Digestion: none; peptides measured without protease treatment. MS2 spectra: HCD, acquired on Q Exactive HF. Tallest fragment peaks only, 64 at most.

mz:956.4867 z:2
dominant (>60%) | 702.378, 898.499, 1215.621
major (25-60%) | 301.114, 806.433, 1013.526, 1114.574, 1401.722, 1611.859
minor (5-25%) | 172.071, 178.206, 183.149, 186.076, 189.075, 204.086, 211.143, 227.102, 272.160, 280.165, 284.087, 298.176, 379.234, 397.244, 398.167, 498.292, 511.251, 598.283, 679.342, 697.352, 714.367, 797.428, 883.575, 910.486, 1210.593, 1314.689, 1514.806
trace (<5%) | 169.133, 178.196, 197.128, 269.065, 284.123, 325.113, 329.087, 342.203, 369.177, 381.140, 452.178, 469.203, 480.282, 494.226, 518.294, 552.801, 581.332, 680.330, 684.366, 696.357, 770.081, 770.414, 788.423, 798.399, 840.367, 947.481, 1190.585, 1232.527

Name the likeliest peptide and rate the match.
NGEPISVTTDPVPSGGTGVK
Assignment confidence: almost certain, 99%

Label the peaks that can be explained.
169.133 int PV-CO; 172.071 b2+; 183.149 int PI-CO; 197.128 int PV; 211.143 int PI; 227.102 int EP; 280.165 int PIS-H2O; 284.087 b3-NH3+; 284.123 int GEP; 298.176 int PIS; 301.114 b3+; 381.140 b4-NH3+; 397.244 int PISV; 398.167 b4+; 494.226 b5-NH3+; 498.292 int PISVT; 511.251 b5+; 518.294 y6+; 598.283 b6+; 679.342 b7-H2O+; 680.330 b7-NH3+; 684.366 y8-H2O+; 697.352 b7+; 702.378 y8+; 797.428 y17-H2O++; 798.399 b8+; 806.433 y17++; 898.499 y10+; 947.481 precursor-H2O++; 1013.526 y11+; 1114.574 y12+; 1210.593 b12+; 1215.621 y13+; 1314.689 y14+; 1401.722 y15+; 1514.806 y16+; 1611.859 y17+

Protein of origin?
DUF7748 domain-containing protein (LOC112276179, A0A2K1IJ96), residues 134 to 153.